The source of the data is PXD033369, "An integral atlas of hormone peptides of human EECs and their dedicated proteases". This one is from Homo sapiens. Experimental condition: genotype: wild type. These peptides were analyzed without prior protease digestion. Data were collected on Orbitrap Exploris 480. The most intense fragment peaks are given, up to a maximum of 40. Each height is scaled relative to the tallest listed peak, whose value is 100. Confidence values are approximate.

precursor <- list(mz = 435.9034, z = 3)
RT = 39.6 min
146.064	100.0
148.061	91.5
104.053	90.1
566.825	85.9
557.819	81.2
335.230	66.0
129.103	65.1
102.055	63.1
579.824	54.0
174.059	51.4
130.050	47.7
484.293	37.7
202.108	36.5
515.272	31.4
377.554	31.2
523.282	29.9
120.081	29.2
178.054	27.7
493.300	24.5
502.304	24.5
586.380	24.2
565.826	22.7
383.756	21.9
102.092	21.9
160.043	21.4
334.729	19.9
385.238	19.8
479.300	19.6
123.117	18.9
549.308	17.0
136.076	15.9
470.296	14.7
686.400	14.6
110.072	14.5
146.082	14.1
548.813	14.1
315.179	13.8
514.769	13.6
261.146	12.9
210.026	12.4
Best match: [+42.0106]-MEMKKKINLE
Confidence in the match: 90%
Mods: acetylation on the N-terminus
Molecular formula: C56H100N14O17S2
Calculated monoisotopic mass: 1304.6832 Da
Precursor error: +3.9 ppm
Matched intensity: 54%
From protein: Acidic leucine-rich nuclear phosphoprotein 32 family member E (ANP32E, Q9BTT0)
Position in protein: 1-10
Protein's organism: Homo sapiens
Measured neutral mass: 1304.688 Da
Stretches of unproven order: M3-N8
Assigned peaks: 102.055 is imm(E); 104.053 is imm(M); 130.050 is y1-H2O; 146.064 is a1; 148.061 is y1; 174.059 is b1; 261.146 is y2; 493.300 is y8-H2O++; 502.304 is y8++; 514.769 is b8-NH3++; 523.282 is b8++; 557.819 is y9-H2O++; 566.825 is y9++; 579.824 is b9++